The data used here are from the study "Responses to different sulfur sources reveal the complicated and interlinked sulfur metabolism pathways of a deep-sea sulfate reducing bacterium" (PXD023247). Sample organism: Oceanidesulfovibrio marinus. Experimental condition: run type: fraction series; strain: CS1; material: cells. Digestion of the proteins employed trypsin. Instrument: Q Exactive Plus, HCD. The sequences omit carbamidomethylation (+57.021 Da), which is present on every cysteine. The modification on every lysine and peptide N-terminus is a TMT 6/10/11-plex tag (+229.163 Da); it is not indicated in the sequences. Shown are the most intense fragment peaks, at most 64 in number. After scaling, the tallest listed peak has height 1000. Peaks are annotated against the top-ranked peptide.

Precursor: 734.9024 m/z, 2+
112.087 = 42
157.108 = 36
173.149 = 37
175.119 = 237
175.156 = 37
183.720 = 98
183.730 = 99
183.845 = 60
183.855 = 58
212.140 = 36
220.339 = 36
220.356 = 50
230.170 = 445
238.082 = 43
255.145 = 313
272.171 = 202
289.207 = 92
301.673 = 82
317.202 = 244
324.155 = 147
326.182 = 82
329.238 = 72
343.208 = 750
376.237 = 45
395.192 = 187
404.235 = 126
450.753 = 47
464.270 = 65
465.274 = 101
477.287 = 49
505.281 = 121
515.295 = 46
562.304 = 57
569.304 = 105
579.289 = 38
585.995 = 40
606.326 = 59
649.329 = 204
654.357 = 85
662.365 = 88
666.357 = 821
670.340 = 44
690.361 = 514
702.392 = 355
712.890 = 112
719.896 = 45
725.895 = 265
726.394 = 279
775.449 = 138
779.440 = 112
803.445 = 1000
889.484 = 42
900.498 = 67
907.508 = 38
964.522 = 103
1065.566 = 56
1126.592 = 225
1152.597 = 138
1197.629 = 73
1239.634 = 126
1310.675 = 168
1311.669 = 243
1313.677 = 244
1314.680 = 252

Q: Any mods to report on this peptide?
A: No, none to report.

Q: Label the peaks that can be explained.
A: 803.45 is b6, 666.36 is y6, 343.21 is y3, 690.36 is b5, 230.17 is whole tag, 255.15 is y2-NH3, 726.39 is prec-NH3^2+, 725.90 is prec-H2O^2+, 317.20 is b1, 175.12 is y1, 1126.59 is b9, 649.33 is y6-NH3, 272.17 is y2, 395.19 is int PPEA, 324.16 is int PPE, 1152.60 is y11, 775.45 is a6, 404.24 is b2, 505.28 is b3, 779.44 is y7, 569.30 is y5, 964.52 is y9, 289.21 is a1, 662.37 is a5, 326.18 is y3-NH3, 1197.63 is b10, 900.50 is b7, 562.30 is b4, 1065.57 is y10, 477.29 is a3, 376.24 is a2, 889.48 is y8-H2O, 112.09 is imm(R-NH3), 157.11 is y1-H2O

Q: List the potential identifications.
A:
- SSTGQLPPEAPR: 99%

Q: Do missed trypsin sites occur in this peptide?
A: No.

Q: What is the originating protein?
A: 3-phosphoshikimate 1-carboxyvinyltransferase (E8L03_09665, A0ABX6NGL2), residues 403 to 414; the same sequence is also encoded elsewhere (other genes: 1).

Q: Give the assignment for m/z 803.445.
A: m/z 803.445 is due to b6, that is, the first 6 residues (SSTGQL), charge 1+.

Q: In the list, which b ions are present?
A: b1, b2, b3, b4, b5, b6, b7, b9 and b10.